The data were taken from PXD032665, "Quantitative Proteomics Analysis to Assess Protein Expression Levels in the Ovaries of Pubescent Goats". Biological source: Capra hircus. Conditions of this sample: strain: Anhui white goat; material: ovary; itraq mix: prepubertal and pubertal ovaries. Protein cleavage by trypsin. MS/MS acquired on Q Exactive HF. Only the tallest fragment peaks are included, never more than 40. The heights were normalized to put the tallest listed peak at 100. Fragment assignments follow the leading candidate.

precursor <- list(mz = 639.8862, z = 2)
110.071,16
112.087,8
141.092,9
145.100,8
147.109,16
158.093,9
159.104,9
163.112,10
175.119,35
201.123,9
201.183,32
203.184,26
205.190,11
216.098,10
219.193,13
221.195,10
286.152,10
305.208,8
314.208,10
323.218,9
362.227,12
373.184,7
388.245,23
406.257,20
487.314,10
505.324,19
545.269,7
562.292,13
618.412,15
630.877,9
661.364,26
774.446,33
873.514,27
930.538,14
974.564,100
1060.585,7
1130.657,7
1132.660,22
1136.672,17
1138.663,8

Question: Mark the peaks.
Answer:
175.119,y1
562.292,y5
661.364,y6
774.446,y7
873.514,y8
406.257,b1
505.324,b2
618.412,b3
158.093,y1-17
286.152,y2-17
373.184,y3-17
545.269,y5-17
487.314,b2-18
630.877,precursor-18^2
314.208,internal-IVT
112.087,R-17 immonium

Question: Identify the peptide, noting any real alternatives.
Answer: (itraq8)-TVIVTASQR - 99%

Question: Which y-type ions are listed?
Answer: y1, y5, y6, y7 and y8.